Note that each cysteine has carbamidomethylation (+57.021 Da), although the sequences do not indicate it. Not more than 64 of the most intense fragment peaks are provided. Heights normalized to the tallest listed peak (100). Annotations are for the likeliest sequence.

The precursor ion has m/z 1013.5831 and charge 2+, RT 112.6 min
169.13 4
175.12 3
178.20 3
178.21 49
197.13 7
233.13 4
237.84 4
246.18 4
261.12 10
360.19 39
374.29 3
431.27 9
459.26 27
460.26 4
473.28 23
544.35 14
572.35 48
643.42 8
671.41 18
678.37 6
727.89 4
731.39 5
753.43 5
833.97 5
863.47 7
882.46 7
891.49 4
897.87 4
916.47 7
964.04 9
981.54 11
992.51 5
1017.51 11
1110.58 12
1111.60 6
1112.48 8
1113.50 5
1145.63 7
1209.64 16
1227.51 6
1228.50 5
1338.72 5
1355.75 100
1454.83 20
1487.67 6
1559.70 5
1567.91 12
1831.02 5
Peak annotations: 169.13 [a2] | 197.13 [b2] | 233.13 [internal PY-CO] | 246.18 [y2] | 261.12 [internal PY] | 360.19 [b3] | 431.27 [a4] | 459.26 [b4] | 473.28 [internal PYVI] | 544.35 [a5] | 572.35 [b5] | 643.42 [a6] | 671.41 [b6] | 678.37 [y12^2+] | 731.39 [y6] | 833.97 [y15^2+] | 916.47 [y8] | 964.04 [y17^2+] | 1017.51 [y9] | 1145.63 [y10] | 1338.72 [y12-NH3] | 1355.75 [y12] | 1454.83 [y13] | 1567.91 [y14]
Assignment: VPYVIVPLKTGQQEVEVK, high, 99%
Theoretical neutral mass: 2025.1510 Da
Mass error: +0.3 ppm
Backbone bonds with an ion: 11 of 17
Residues whose order the peaks leave open: P7-L8, G11-Q12, Q13-E16, V17-K18

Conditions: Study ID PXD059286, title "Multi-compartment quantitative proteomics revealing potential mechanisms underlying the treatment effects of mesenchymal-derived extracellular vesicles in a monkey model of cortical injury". This sample is of Macaca mulatta origin. Aged female rhesus monkeys received a cortical injury to the hand area of primary motor cortex and were given intravenous vehicle (PBS) or mesenchymal stromal cell-derived extracellular vesicles; brain tissue, CSF and plasma proteomes were profiled over time. These runs are depleted plasma collected 14 days after injury, before the second infusion, from six monkeys. Sample conditions: material: depleted plasma; health: cortical injury of primary motor cortex; time: 14 days after injury (before second infusion). Digestion protease: trypsin. Instrument = Orbitrap Fusion Lumos; fragmentation = HCD.